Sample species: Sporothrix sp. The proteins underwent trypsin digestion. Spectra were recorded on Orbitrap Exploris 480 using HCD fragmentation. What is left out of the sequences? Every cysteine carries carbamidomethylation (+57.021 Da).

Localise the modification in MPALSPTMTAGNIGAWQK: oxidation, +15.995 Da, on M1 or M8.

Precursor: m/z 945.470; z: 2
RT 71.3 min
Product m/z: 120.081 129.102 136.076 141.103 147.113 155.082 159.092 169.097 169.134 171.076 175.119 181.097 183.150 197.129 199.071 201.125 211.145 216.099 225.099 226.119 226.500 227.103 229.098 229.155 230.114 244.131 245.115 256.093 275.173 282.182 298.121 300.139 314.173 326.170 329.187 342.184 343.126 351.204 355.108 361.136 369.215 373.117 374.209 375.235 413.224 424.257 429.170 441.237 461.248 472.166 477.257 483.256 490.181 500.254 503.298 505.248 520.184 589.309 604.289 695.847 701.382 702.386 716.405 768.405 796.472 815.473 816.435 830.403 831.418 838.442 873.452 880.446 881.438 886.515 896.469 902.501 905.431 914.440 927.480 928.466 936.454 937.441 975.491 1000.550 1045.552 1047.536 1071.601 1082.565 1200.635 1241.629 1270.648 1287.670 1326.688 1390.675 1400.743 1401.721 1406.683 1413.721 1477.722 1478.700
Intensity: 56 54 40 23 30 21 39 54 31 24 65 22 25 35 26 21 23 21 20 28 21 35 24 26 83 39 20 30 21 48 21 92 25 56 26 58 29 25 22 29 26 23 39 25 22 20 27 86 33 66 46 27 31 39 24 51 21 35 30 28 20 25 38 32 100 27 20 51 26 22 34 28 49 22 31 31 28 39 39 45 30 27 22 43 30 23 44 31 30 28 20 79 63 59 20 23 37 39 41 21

A modification at M8 accounts for b3 at 300.139, y13 at 1390.675 and y14 at 1477.722, whereas one at M1 does not. The modification sits at M8, so the peptide is MPALSPTM[+15.9949]TAGNIGAWQK.

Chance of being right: 99%
Fragment ions:
b3	300.139
y13-64	1326.688
y13	1390.675
y1-18	129.102
y14	1477.722
b5	500.254
imm W	159.092
y14-64	1413.721
y9-17	927.480
y5	589.309
y8	873.452
y3	461.248
prec-18(2+)	936.454
y1	147.113
y10	1045.552
y13(2+)	695.847
y16(2+)	831.418
y6	702.386
b2	229.098
b4	413.224
y2	275.173
y7	816.435